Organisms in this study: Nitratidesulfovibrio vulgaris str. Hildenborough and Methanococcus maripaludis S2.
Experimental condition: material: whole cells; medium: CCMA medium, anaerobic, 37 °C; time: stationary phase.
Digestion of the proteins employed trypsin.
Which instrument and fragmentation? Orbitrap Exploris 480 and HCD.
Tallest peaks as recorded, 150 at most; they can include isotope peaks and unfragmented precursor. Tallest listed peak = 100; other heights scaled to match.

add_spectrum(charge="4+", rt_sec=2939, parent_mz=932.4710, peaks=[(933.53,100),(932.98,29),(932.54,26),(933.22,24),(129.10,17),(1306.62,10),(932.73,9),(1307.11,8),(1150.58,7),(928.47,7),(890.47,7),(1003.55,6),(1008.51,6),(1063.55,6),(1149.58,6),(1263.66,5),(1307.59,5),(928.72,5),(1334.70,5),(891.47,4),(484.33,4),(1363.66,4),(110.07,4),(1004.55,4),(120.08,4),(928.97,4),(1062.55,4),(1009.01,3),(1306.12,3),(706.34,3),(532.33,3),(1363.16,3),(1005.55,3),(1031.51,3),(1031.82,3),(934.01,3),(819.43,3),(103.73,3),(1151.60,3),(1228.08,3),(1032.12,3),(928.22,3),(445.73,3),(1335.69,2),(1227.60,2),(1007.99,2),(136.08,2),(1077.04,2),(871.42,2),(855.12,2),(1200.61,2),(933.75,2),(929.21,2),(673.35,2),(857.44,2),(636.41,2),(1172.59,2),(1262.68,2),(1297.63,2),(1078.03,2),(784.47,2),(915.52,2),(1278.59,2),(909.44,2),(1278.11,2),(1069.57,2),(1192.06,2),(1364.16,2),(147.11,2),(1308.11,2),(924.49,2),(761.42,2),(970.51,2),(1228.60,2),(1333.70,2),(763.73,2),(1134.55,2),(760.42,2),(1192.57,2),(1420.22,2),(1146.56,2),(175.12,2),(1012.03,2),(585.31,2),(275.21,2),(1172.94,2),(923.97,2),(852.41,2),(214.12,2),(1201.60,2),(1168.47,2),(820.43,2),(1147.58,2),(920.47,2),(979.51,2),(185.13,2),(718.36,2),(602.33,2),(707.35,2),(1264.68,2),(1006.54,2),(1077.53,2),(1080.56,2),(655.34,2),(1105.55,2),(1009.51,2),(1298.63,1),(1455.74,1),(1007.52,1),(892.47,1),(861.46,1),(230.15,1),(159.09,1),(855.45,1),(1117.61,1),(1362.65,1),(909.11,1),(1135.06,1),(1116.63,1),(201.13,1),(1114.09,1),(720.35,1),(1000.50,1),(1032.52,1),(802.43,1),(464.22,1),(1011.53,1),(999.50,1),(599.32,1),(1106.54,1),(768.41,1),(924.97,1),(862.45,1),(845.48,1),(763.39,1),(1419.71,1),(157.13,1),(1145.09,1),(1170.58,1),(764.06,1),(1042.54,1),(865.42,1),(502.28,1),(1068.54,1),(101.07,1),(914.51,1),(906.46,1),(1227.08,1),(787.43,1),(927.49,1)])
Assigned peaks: y1 147.11 | y2 275.21 | y5 636.41 | y11²⁺ 720.35 | y16²⁺ 1007.99 | y20²⁺ 1227.08 | y22²⁺ 1306.12 | y23²⁺ 1362.65 | b4 464.22 | b6 706.34 | b7 819.43 | b8 890.47 | b8²⁺ 445.73 | b9 1003.55 | b9²⁺ 502.28 | b10 1116.63 | b19²⁺ 1011.53 | b21³⁺ 763.39 | y1-H2O 129.10 | y9-NH3 1105.55 | y16-NH3²⁺ 999.50 | b24-NH3²⁺ 1363.16 | precursor-NH3⁴⁺ 928.22 | imm. H 110.07 | imm. F 120.08 | imm. Y 136.08 | imm. W 159.09 | b6 iso1 707.35 | b21³⁺ iso1 763.73 | b21³⁺ iso2 764.06 | b7 iso1 820.43 | b8 iso1 891.47 | b8 iso2 892.47 | precursor-NH3⁴⁺ iso1 928.47 | precursor-NH3⁴⁺ iso2 928.72 | precursor-NH3⁴⁺ iso3 928.97 | b9 iso1 1004.55 | b9 iso2 1005.55 | b19²⁺ iso1 1012.03 | y22²⁺ iso1 1306.62 | b24-NH3²⁺ iso1 1363.66 | b24-NH3²⁺ iso2 1364.16
Suggested sequence: KYGDEILALLGTADDHPVLHEMWHM(ox)SDLFTKK
Reliability: weak, 50%
Other candidates: KYGDEILALLGTADDHPVLHEM(ox)WHMSDLFTKK (very weak, 35%)
Too few site-determining ions to place the modification firmly.
Taxon: Nitratidesulfovibrio vulgaris